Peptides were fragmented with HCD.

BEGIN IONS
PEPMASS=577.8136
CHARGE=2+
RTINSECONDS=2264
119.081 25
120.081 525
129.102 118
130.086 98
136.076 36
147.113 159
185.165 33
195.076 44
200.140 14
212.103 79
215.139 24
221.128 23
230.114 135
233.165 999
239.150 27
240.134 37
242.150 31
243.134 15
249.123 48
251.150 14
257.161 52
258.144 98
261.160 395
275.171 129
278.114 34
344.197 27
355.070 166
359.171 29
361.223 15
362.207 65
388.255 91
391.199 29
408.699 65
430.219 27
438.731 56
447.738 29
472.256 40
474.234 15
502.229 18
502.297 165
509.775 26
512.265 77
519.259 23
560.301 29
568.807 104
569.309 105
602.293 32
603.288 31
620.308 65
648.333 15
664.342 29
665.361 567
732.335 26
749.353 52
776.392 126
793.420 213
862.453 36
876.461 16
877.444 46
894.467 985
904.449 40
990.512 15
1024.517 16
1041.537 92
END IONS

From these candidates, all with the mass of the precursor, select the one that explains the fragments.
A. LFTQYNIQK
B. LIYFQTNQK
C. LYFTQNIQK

LFTQYNIQK (A).

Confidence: very high
Peaks accounted for: 120.081 = immonium F, 129.102 = y(1)-H2O, 130.086 = y(1)-NH3, 136.076 = immonium Y, 147.113 = y(1), 212.103 = internal TQ-H2O, 221.128 = internal FT-CO, 230.114 = internal TQ, 233.165 = a(2), 242.150 = internal IQ, 249.123 = internal FT, 257.161 = y(2)-H2O, 258.144 = y(2)-NH3, 261.160 = b(2), 275.171 = y(2), 278.114 = internal YN, 344.197 = b(3)-H2O, 362.207 = b(3), 388.255 = y(3), 391.199 = internal YNI, 438.731 = y(7)-H2O++, 447.738 = y(7)++, 472.256 = b(4)-H2O, 502.297 = y(4), 512.265 = y(8)-H2O++, 519.259 = internal QYNI, 568.807 = parent-H2O++, 569.309 = parent-H2O++ M+1, 648.333 = y(5)-NH3, 665.361 = y(5), 776.392 = y(6)-NH3, 793.420 = y(6), 862.453 = b(7)-H2O, 876.461 = y(7)-H2O, 877.444 = y(7)-NH3, 894.467 = y(7), 990.512 = b(8)-H2O, 1024.517 = y(8)-NH3, 1041.537 = y(8)